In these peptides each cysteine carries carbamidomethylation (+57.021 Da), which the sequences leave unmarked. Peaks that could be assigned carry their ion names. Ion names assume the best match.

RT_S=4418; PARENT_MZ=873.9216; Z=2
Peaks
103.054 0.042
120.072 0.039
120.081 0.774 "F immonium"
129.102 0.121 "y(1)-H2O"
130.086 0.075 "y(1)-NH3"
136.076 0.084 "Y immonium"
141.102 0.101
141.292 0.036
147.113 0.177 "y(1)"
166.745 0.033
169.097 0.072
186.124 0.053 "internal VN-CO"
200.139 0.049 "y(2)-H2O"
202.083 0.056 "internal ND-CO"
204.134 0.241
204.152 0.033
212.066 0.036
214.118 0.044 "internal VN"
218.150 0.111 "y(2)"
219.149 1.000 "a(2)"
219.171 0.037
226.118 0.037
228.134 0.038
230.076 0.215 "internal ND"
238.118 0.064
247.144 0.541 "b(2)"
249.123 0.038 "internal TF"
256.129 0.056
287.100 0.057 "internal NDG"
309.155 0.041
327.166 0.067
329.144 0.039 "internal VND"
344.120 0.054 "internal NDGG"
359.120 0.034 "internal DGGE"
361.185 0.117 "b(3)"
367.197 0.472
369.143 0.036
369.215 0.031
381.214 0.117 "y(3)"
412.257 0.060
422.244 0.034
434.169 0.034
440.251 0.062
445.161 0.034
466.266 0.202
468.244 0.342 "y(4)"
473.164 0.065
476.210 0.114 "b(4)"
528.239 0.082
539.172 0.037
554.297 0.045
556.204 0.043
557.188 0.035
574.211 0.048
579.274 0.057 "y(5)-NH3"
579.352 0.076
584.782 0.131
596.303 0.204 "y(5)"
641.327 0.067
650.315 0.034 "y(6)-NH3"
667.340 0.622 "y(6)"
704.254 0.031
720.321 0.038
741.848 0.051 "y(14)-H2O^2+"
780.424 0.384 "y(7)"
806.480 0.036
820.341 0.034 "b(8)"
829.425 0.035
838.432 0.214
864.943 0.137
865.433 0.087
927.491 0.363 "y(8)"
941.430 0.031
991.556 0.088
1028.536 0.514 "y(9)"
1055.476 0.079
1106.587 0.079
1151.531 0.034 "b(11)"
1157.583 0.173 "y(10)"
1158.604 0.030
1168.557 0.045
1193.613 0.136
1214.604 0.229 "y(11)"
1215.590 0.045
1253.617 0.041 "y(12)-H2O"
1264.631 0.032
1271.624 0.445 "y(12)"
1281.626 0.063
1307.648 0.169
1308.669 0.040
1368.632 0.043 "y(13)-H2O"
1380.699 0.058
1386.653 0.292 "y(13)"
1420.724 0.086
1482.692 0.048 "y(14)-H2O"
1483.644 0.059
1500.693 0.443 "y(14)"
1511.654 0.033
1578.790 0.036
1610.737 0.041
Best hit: FVNDGGETFIAQSYAK
Estimated probability: 0.99
Error: +1.5 ppm; Bond coverage: 14 of 15; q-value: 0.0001
Further peaks fit a co-eluting peptide: APGTLNSDGQNLLVYGK (2+, m/z 873.96): b(2) 169.097, y(2) 204.134, b(3) 226.118, b(4) 327.166, y(3) 367.197, b(5) 440.251, y(4) 466.266, y(5) 579.352, b(7) 641.327, y(7) 806.480, b(10) 941.430, y(9) 991.556, b(11) 1055.476, y(10) 1106.587, b(12) 1168.557, y(11) 1193.613, y(12) 1307.648

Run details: The sample originates from Marchantia polymorpha. Experimental condition: run type: fraction series; material: thallus with rhizoids; pooled conditions: Tak-1, Tak-2, Mpfer-1, Mpmri-1; extract: strong cation exchange fractionation; fraction: SCX fraction 5. Proteins were digested with trypsin. Mass spectrometer Q Exactive Plus, fragmentation HCD.